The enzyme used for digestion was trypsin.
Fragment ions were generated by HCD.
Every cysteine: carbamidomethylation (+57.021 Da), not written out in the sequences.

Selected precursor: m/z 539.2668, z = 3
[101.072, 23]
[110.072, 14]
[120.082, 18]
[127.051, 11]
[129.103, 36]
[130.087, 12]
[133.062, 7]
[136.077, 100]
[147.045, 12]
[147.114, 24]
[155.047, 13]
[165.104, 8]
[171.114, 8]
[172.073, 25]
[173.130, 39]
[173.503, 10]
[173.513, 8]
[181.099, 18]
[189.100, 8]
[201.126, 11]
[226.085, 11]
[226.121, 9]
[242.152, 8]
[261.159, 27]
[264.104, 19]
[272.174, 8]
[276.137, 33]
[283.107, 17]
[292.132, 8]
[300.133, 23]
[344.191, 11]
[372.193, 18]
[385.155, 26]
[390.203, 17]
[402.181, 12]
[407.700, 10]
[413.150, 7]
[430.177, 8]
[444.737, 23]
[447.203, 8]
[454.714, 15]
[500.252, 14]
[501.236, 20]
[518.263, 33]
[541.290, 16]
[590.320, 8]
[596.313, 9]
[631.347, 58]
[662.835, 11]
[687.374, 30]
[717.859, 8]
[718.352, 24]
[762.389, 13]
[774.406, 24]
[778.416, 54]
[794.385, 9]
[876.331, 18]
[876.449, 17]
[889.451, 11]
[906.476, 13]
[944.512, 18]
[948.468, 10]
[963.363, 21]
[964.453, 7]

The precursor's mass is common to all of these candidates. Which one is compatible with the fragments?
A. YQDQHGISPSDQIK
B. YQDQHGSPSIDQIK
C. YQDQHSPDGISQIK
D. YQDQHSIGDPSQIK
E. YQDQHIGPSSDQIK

A, i.e. YQDQHGISPSDQIK. The counts of b and y ions that match are 9 for A, 5 for B, 5 for C, 7 for D and 7 for E.

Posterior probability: 99%
Peaks accounted for:
  136.077 Imm-Y
  129.103 y1-H2O+
  687.374 y6+
  147.114 y1+
  774.406 y7+
  718.352 y13-NH3++
  101.072 Imm-Q
  944.512 y9+
  541.290 y10++
  110.072 Imm-H
  130.087 y1-NH3+
  662.835 y12++
  344.191 y6++
  596.313 y11-H2O++
  590.320 y5+
  292.132 b2+
  717.859 y13-H2O++